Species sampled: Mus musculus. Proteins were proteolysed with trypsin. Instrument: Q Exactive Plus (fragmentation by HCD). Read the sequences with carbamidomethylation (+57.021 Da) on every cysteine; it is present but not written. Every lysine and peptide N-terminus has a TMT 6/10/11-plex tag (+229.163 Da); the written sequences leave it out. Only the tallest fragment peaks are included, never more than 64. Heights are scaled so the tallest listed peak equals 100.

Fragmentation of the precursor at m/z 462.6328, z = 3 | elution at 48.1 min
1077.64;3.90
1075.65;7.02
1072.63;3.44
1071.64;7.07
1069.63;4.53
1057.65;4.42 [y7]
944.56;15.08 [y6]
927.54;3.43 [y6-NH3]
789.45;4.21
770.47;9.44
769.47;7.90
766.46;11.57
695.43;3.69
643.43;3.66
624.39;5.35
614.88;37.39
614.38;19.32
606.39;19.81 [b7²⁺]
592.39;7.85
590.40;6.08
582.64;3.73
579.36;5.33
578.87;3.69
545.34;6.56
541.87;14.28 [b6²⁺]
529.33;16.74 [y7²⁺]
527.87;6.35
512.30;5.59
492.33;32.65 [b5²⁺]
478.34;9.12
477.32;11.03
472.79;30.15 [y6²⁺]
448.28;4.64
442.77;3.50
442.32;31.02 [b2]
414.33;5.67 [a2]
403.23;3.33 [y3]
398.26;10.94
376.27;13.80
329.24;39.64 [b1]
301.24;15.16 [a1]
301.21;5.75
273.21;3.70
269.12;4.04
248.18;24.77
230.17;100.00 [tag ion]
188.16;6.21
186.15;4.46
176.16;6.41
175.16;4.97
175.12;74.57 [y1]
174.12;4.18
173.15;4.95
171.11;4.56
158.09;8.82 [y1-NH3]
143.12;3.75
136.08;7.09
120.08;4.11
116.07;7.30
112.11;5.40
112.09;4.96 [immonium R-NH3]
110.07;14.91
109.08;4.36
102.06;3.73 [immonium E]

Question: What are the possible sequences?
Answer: VIPSKVER, probability 95%

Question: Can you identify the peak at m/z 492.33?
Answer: The peak at m/z 492.33 belongs to b5²⁺, i.e. the first 5 residues (VIPSK), charge 2+.

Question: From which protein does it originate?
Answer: Disks large-associated protein 5 (Dlgap5, Q8K4R9), residues 258 to 265.

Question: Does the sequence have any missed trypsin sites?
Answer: 1, C-terminal to K5.

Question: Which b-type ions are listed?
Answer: b1, b2, b5, b6 and b7.